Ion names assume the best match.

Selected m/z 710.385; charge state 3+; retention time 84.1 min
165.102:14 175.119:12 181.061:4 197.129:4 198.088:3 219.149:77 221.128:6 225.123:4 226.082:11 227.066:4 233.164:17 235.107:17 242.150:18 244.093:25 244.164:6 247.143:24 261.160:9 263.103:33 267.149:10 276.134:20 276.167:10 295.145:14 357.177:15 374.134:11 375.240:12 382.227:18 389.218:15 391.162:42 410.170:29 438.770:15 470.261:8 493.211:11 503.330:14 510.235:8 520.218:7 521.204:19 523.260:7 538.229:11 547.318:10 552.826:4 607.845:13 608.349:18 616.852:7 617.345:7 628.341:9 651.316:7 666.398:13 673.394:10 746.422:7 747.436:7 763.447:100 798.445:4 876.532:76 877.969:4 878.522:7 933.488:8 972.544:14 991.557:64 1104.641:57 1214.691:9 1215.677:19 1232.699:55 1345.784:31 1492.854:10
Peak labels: 763.45 y6, 219.15 a2, 876.53 y7, 991.56 y8, 1104.64 y9, 1232.70 y10, 391.16 internal FQD, 263.10 internal DF, 1345.78 y11, 410.17 internal DFF, 244.09 internal QD, 247.14 b2, 276.13 internal FQ, 1215.68 y10-NH3, 242.15 internal IQ, 382.23 y6²⁺, 608.35 y10-H2O²⁺ 13C, 233.16 internal FI-CO, 235.11 internal DF-CO, 357.18 internal QLD, 389.22 internal FIQ, 438.77 y7²⁺, 503.33 y4, 295.15 internal FF, 607.85 y10-H2O²⁺, 666.40 y5, 175.12 y1, 375.24 y3, 538.23 internal FQDF, 267.15 internal FF-CO, 673.39 y11²⁺, 276.17 y2, 1492.85 y12, 1214.69 y10-H2O, 261.16 internal FI, 628.34 y15³⁺, 470.26 internal IQLD, 933.49 y15-NH3²⁺, 616.85 y10²⁺, 746.42 y6-NH3, 552.83 y9²⁺, 877.97 b14²⁺
Assignment: VFQDFFIQLDLPYKVTR, confident
Mods: none
Elemental formula: C103H153N23O26
Calculated mass: 2128.1357 Da
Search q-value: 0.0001

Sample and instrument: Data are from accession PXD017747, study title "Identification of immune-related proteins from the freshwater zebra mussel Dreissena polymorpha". The origin of the sample is Dreissena polymorpha. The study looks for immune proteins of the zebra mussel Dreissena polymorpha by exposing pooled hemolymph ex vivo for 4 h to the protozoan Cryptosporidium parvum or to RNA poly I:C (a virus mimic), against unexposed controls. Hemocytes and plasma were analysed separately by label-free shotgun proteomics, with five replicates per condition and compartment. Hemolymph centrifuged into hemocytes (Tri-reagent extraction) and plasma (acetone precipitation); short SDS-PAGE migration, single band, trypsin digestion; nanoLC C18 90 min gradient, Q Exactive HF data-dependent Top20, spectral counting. Proteins were proteolysed with trypsin. Spectrometer: Q Exactive HF.